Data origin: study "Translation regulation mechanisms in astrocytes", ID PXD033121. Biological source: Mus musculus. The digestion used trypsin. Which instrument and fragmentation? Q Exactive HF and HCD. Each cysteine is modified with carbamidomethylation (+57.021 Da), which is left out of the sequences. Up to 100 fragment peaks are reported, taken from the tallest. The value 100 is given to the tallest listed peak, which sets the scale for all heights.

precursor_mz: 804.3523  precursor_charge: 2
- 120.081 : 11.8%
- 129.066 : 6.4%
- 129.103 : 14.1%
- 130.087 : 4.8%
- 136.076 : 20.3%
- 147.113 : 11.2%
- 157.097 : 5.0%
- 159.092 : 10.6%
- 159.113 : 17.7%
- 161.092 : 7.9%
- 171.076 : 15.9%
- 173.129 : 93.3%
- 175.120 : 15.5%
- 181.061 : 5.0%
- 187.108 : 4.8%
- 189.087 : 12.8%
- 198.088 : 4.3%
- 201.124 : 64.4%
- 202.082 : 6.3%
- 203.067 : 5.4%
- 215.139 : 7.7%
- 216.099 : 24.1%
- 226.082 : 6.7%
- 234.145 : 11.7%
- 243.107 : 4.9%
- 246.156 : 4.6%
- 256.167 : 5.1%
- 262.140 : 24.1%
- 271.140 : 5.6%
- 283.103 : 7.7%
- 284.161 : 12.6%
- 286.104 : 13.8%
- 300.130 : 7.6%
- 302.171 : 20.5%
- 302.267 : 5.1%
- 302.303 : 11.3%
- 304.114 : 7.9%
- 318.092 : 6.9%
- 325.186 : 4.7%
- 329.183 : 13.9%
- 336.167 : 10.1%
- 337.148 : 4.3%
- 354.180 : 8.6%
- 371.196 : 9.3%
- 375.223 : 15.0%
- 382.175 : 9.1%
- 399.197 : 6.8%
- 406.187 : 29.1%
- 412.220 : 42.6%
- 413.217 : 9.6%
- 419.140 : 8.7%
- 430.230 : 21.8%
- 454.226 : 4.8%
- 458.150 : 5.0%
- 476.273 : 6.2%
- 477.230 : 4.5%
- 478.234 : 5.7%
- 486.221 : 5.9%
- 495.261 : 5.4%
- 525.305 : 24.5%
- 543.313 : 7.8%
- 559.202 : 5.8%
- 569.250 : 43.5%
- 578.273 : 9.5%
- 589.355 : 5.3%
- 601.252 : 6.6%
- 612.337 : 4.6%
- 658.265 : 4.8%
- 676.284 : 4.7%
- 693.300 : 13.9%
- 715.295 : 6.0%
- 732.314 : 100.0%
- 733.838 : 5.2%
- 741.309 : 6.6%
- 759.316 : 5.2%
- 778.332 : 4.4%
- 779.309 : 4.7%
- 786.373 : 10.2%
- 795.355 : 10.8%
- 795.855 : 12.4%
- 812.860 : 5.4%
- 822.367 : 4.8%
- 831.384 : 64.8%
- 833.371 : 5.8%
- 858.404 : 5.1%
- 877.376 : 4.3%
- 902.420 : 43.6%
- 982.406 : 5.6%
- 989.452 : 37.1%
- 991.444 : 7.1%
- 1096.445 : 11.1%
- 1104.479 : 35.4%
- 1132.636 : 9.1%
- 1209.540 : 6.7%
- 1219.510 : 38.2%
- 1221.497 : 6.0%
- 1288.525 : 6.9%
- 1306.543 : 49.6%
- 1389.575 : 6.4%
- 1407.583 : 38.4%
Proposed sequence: SLTSDDSAVYYCAR [firm]
Modifications: only the fixed ones
Formula: C67H102N18O26S
Precursor mass error: -2.0 ppm
Explained intensity: 60%
Bond coverage: 12 of 13
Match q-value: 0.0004
Precursor neutral mass: 1606.690 Da
Order taken from the database: S1-L2
Fragment ions:
ion	m/z
y1	175.12
y2	246.16
y3	406.19
y4	569.25
y5	732.31
y6	831.38
y7	902.42
y8	989.45
y9	1104.48
y10	1219.51
y11	1306.54
y12	1407.58
b2	201.12
b3	302.17
y11-H2O	1288.53
y12-H2O	1389.58
b3-H2O	284.16
b4-H2O	371.20
b5-H2O	486.22
b6-H2O	601.25
b8-H2O	759.32
a2	173.13
precursor-H2O++	795.36
internal-TS-CO	161.09
internal-TS-H2O	171.08
internal-TS	189.09
internal-SD	203.07
internal-LT	215.14
internal-TSD-H2O	286.10
internal-TSD	304.11
internal-SDD	318.09
internal-TSDD	419.14
imm(Y)	136.08
precursor-H2O++ 13C	795.86